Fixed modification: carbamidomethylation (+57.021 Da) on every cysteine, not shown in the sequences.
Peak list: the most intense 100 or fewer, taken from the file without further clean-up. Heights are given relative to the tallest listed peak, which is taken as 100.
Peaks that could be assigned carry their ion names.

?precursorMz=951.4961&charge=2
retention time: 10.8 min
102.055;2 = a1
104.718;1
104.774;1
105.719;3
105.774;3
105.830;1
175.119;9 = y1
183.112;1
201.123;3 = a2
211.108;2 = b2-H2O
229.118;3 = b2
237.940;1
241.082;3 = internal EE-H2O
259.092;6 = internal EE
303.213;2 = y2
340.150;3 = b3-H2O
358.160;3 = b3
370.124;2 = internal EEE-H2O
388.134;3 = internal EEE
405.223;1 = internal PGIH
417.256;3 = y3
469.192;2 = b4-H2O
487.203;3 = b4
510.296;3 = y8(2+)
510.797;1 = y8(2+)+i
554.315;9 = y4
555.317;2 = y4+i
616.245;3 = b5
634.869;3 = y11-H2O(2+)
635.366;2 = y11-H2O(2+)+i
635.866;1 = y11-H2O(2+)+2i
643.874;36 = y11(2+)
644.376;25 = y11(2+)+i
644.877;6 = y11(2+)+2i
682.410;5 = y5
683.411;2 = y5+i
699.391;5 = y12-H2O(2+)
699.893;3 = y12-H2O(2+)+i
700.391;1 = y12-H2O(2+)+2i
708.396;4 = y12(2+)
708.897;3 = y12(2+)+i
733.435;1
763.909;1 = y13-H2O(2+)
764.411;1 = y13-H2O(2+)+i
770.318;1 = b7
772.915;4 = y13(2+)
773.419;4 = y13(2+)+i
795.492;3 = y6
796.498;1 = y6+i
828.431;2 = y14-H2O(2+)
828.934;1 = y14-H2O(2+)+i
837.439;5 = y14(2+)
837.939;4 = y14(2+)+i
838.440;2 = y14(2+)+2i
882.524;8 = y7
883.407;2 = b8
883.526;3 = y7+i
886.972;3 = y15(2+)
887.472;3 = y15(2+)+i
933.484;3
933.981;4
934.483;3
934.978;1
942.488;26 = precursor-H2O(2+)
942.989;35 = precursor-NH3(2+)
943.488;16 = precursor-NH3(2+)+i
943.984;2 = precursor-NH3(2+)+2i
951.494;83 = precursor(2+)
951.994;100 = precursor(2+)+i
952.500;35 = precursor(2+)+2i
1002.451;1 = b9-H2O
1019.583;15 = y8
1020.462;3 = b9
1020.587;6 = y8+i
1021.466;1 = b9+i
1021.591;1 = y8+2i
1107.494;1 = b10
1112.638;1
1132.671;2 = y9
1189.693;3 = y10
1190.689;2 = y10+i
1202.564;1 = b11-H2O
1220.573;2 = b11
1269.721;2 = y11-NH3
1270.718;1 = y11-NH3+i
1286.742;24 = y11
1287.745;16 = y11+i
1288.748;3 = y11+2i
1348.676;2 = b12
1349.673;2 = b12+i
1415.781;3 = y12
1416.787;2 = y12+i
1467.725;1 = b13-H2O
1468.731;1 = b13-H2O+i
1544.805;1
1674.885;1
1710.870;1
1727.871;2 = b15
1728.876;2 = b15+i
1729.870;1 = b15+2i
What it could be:
  EVEEEPGIHSLKHNKR	almost certain
Modifications: none; Monoisotopic mass: 1900.9755 Da; Precursor mass error: +1.1 ppm; Matched intensity: 95%; Cleavages seen: 15 of 15; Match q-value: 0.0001; Protein: Hypoxia up-regulated protein 1 (HYOU1, Q9Y4L1); Location: 452-467; Organism: Homo sapiens; Observed mass: 1900.978 Da; Order taken from the database: none

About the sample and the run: Sample origin: Homo sapiens. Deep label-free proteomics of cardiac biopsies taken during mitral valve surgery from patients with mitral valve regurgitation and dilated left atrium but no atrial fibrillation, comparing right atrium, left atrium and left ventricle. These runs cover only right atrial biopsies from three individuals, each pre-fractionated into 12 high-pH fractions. Digest: trypsin. MS/MS on Q Exactive, fragmentation by HCD.